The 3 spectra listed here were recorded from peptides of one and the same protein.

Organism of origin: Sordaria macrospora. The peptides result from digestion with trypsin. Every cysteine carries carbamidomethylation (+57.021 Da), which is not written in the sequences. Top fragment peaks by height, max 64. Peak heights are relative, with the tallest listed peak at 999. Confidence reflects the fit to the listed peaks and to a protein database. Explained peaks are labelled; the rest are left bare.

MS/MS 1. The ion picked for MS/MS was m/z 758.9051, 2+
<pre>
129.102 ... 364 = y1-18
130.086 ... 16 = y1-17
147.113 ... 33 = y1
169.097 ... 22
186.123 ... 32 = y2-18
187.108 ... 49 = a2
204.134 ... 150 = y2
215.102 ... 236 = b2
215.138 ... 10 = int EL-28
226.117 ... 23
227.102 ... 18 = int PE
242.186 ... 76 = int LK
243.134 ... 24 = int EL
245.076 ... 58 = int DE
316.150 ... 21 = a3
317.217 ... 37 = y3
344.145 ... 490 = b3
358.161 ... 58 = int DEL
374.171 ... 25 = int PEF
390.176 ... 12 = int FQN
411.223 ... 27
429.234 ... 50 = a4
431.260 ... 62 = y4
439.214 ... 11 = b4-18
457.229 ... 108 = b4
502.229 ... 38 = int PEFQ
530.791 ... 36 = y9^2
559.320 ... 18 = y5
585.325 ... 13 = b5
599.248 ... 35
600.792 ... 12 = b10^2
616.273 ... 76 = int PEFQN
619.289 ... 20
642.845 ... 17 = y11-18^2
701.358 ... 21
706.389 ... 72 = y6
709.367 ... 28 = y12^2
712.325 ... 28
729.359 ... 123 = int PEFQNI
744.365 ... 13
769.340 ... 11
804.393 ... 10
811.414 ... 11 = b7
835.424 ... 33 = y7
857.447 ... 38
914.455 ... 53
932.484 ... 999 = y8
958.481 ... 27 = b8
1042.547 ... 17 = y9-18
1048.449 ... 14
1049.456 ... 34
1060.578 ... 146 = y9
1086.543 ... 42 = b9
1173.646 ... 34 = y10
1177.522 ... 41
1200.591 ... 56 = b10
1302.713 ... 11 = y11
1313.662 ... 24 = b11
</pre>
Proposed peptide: VDELKPEFQNIGK
How sure: high, 99%

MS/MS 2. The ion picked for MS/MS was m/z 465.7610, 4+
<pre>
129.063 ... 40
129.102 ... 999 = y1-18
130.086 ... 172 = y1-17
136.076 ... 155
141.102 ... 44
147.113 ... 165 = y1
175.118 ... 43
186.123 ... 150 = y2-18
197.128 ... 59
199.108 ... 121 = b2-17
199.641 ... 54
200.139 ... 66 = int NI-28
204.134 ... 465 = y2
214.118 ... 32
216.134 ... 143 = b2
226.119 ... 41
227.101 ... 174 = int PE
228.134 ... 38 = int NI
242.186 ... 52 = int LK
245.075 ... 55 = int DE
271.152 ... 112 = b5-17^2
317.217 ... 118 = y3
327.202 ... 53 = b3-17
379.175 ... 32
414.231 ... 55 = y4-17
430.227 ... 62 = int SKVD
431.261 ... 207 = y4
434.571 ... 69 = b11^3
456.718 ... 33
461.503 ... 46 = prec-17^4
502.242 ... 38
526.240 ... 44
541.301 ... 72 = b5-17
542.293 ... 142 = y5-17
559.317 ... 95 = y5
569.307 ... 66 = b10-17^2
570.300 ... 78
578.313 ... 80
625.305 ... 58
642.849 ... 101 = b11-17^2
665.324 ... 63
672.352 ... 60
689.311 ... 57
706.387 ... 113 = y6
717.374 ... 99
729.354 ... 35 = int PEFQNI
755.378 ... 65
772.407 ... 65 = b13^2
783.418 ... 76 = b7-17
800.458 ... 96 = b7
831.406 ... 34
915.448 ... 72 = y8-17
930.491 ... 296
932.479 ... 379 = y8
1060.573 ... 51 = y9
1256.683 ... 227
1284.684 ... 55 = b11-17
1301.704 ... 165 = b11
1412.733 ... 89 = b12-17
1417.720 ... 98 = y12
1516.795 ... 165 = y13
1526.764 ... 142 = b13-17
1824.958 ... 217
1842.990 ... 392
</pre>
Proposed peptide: KSKVDELKPEFQNIGK
How sure: high, 99%

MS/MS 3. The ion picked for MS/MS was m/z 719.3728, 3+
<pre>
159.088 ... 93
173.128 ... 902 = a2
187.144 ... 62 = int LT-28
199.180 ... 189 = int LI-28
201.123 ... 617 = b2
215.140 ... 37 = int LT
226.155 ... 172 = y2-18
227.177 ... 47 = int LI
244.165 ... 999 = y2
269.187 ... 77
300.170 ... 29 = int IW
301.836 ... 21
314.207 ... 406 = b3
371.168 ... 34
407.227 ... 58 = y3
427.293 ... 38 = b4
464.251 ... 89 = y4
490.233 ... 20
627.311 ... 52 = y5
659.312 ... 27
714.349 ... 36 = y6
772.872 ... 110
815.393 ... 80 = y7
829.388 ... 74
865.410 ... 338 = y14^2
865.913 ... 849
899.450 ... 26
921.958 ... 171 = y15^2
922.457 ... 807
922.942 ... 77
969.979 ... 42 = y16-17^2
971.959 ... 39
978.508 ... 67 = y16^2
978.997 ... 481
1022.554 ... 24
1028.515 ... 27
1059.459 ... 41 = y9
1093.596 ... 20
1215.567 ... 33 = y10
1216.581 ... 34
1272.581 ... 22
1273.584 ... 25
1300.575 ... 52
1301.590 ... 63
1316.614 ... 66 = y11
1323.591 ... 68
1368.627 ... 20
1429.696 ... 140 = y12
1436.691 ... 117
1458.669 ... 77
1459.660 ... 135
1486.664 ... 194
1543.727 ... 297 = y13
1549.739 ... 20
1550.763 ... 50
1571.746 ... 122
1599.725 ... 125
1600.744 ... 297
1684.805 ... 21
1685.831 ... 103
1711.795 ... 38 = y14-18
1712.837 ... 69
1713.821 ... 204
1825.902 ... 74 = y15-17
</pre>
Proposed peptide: SLIIWNLTRDETSYGYPK
How sure: high, 99%

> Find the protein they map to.
Guanine nucleotide-binding protein subunit beta-like protein (SMACR_07639, A0A8S9A073).

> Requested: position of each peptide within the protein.
SLIIWNLTRDETSYGYPK (39-56), KSKVDELKPEFQNIGK (264-279), VDELKPEFQNIGK (267-279).

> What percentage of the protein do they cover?
Coverage: 34 of 316 residues, 11%.